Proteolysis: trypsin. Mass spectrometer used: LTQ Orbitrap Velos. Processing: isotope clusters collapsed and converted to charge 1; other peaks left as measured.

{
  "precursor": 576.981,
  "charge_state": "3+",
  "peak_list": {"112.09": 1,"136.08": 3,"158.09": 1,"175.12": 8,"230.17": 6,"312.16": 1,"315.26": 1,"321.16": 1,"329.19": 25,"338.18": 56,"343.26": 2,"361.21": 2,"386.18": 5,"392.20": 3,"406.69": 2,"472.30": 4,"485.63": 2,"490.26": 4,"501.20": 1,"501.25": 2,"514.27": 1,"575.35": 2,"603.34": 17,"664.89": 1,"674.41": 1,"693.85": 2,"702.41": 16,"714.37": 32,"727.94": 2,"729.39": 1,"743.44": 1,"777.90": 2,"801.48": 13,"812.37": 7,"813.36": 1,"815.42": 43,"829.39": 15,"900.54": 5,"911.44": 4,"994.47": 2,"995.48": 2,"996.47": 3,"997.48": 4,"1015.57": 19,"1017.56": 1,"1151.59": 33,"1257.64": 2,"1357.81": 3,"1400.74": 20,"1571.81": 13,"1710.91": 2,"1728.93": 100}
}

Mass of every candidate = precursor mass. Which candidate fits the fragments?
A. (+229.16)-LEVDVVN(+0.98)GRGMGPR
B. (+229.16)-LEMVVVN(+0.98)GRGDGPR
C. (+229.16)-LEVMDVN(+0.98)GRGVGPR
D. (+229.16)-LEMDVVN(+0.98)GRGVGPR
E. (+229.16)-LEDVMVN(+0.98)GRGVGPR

B

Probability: 0.99
Assignments:
mz,ion
1728.93,p
714.37,y7
329.19,y3
1400.74,b11
1015.57,b7
603.34,b3
702.41,b4
829.39,y8
801.48,b5
175.12,y1
812.37,y8-NH3
230.17,whole tag
386.18,internal N(+0.98)GRG
900.54,b6
472.30,b2
911.44,y9-NH3
343.26,b1
693.85,y13++
1257.64,y12
406.69,y8-NH3++
158.09,y1-NH3
514.27,y10++
112.09,immonium R-NH3
729.39,b12++
315.26,a1
674.41,a4